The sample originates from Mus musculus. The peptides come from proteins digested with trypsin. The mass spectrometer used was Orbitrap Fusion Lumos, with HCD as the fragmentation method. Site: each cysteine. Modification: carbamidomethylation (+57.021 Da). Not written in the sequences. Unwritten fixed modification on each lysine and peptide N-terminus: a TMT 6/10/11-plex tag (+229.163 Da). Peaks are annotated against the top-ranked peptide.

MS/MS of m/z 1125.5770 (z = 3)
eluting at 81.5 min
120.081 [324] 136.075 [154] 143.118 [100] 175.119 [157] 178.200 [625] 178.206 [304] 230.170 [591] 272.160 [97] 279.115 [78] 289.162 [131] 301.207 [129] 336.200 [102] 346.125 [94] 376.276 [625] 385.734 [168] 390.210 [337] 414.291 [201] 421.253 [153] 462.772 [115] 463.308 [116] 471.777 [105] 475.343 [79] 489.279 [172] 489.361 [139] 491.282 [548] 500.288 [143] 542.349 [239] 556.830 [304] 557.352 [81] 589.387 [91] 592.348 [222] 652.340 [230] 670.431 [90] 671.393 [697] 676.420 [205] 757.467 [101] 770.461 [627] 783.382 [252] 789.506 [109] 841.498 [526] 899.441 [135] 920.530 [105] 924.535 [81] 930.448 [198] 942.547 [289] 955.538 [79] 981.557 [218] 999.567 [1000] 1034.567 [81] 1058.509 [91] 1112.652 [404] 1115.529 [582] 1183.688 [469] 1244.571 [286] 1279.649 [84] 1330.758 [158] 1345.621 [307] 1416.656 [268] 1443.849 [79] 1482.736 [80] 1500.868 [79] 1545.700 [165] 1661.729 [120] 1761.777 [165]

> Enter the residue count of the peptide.
The peptide has 30 residues.

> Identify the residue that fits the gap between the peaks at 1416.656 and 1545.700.
Peak-to-peak difference 129.044; matches glutamate (E), residue mass 129.043.

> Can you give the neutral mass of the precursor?
The expression (m/z − 1.00728) × 3 evaluates to 3373.709 Da.

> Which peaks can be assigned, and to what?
[(999.567, "b_8"), (671.393, "b_4"), (770.461, "b_5"), (230.170, "cleaved tag"), (1115.529, "y_10"), (841.498, "b_6"), (1183.688, "b_10"), (1112.652, "b_9"), (390.210, "y_4"), (120.081, "Imm-F"), (1345.621, "y_12"), (942.547, "b_7"), (1244.571, "y_11"), (1416.656, "y_13"), (783.382, "y_7"), (542.349, "b_3"), (652.340, "y_6"), (981.557, "b_8-H2O"), (414.291, "b_2"), (930.448, "y_8"), (489.279, "y_5"), (1761.777, "y_16"), (1545.700, "y_14"), (1330.758, "b_11"), (175.119, "y_1"), (136.075, "Imm-Y"), (289.162, "y_3"), (301.207, "b_1"), (272.160, "int(VAT)"), (346.125, "int(TDE)"), (1058.509, "y_9"), (924.535, "b_7-H2O"), (1500.868, "b_13"), (1443.849, "b_12"), (279.115, "int(FM)")]

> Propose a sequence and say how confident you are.
1. AIQEVATGIAFLGITDEATEGQFMYVTGGR, probability 99%